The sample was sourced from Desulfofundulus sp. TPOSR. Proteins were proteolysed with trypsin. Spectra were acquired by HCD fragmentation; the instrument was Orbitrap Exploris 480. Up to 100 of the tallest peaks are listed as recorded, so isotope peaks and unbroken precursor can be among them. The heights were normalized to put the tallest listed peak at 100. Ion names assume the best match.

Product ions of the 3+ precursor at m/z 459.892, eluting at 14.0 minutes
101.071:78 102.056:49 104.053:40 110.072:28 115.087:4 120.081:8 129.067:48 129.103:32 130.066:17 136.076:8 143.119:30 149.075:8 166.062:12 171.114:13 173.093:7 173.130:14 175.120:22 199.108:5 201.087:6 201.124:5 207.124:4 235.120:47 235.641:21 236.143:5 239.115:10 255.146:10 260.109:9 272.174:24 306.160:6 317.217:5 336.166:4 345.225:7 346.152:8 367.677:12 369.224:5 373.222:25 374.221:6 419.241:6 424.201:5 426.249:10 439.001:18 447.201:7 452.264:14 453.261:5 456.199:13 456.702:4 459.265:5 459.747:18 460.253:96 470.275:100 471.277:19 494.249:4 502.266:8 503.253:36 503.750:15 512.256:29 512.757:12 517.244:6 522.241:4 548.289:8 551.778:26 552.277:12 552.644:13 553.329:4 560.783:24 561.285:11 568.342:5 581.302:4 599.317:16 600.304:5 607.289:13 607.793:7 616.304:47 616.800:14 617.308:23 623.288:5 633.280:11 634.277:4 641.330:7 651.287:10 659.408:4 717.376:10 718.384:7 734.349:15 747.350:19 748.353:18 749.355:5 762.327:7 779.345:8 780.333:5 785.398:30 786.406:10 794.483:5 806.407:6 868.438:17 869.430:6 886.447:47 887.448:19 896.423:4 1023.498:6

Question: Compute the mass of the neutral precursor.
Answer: Evaluating 3 × (m/z − 1.00728) gives 1376.654 Da.

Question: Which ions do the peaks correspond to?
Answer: y1 at 175.120, y2 at 272.174, y3 at 373.222, y4 at 470.275, y4++ at 235.641, y5 at 599.317, y6 at 785.398, y7 at 886.447, y8 at 1023.498, y8++ at 512.256, y9++ at 560.783, b2 at 129.067, b7 at 779.345, y2-NH3 at 255.146, y4-H2O at 452.264, y5-H2O at 581.302, y7-H2O at 868.438, y8-H2O++ at 503.253, y9-H2O++ at 551.778, y10-H2O++ at 616.304, a2 at 101.071, int. PT-CO at 171.114, int. AE-CO at 173.093, int. PT at 199.108, int. AE at 201.087, int. PH-CO at 207.124, int. PH at 235.120, int. HT at 239.115, int. PHT at 336.166, int. PHTWE at 651.287, immonium E at 102.056, immonium H at 110.072, y4++ isotope at 236.143, y3 isotope at 374.221, y4 isotope at 471.277, y8-H2O++ isotope at 503.750, y8++ isotope at 512.757, y9-H2O++ isotope at 552.277, y9++ isotope at 561.285, y10-H2O++ isotope at 616.800, y6 isotope at 786.406, y7 isotope at 887.448

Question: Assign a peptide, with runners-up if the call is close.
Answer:
1. GAEPHTWEPTPR, probability 99%

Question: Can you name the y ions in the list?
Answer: y1, y2, y3, y4, y5, y6, y7, y8 and y9.

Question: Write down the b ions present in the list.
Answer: b2 and b7.

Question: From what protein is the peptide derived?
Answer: Zinc transport system substrate-binding protein (SAMN02745219_02043, A0A1M6HM04, Desulfofundulus thermosubterraneus), residues 65 to 76.